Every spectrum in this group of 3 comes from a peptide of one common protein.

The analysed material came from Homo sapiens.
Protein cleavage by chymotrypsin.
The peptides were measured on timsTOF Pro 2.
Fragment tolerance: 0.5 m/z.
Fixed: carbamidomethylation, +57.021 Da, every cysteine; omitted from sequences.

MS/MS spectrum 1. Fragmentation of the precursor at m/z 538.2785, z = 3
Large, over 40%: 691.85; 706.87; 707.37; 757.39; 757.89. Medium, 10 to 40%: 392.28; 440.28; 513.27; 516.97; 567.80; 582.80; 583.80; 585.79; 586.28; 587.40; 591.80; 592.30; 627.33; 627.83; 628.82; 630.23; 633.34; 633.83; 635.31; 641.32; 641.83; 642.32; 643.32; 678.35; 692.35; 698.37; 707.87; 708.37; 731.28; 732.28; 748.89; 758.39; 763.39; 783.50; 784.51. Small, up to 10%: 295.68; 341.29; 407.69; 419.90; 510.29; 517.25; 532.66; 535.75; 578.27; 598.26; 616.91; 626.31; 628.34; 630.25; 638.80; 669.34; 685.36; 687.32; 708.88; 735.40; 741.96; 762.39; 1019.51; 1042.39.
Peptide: VTFDDHDPVDKIVL - 99%
Peak labels: 757.39 -> y13 2+, 691.85 -> b12 2+, 706.87 -> y12 2+, 633.34 -> y11 2+, 783.50 -> y7, 392.28 -> y7 2+, 587.40 -> y5, 635.31 -> b11 2+, 532.66 -> precursor-H2O 3+, 626.31 -> b11-H2O 2+, 669.34 -> y6-NH3, 687.32 -> a6, 578.27 -> b5

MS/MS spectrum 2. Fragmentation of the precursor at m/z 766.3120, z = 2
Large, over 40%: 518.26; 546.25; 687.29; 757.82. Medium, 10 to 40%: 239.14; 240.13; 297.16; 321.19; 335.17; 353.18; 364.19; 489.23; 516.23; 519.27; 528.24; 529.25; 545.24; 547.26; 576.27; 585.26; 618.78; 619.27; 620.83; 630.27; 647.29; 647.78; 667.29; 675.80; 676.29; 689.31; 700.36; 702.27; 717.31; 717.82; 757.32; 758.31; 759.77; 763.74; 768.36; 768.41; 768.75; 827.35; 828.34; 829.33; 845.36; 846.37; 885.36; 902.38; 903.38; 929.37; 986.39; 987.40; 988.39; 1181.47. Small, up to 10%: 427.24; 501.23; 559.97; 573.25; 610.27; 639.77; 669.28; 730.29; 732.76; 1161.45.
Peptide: GGGGPGYGNQGGGYGGGY - 99%
Peak labels: 687.29 -> y8, 546.25 -> b7, 518.26 -> a7, 986.39 -> y11, 353.18 -> y4, 528.24 -> b7-H2O, 757.32 -> precursor-H2O 2+, 630.27 -> y7, 902.38 -> b11, 845.36 -> b10, 828.34 -> b10-NH3, 717.31 -> b9, 585.26 -> b8-H2O, 335.17 -> y4-H2O, 516.23 -> y5, 846.37 -> b10 M+1, 547.26 -> b7 M+1, 827.35 -> b10-H2O, 885.36 -> b11-NH3, 903.38 -> b11 M+1, 239.14 -> y2, 929.37 -> y10, 669.28 -> y8-H2O, 1161.45 -> b14-H2O, 573.25 -> y6

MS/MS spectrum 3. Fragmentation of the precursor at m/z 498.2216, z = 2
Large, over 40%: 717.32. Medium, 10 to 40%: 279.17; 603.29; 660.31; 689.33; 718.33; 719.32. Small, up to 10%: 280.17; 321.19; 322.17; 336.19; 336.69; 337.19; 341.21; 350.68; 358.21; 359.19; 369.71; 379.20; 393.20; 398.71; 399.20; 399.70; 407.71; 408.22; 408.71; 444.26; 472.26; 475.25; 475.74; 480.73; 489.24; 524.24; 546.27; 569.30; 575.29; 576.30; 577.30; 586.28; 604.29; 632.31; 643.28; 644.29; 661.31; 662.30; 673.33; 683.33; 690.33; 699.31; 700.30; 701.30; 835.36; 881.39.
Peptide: GGSRNMGGPY - 99%
Peak labels: 717.32 -> b8, 718.33 -> b8 M+1, 660.31 -> b7, 279.17 -> y2, 603.29 -> b6, 689.33 -> a8, 661.31 -> b7 M+1, 336.19 -> y3, 700.30 -> b8-NH3, 575.29 -> a6, 632.31 -> a7, 604.29 -> b6 M+1, 586.28 -> b6-NH3, 472.26 -> b5, 699.31 -> b8-H2O, 489.24 -> precursor-H2O 2+, 393.20 -> y4, 701.30 -> b8-NH3 M+1

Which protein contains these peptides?
Heterogeneous nuclear ribonucleoproteins A2/B1 (HNRNPA2B1, P22626).

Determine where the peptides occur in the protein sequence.
VTFDDHDPVDKIVL (158-171), GGGGPGYGNQGGGYGGGY (270-287), GGSRNMGGPY (322-331).

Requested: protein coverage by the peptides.
Coverage = 42/353 residues = 12%.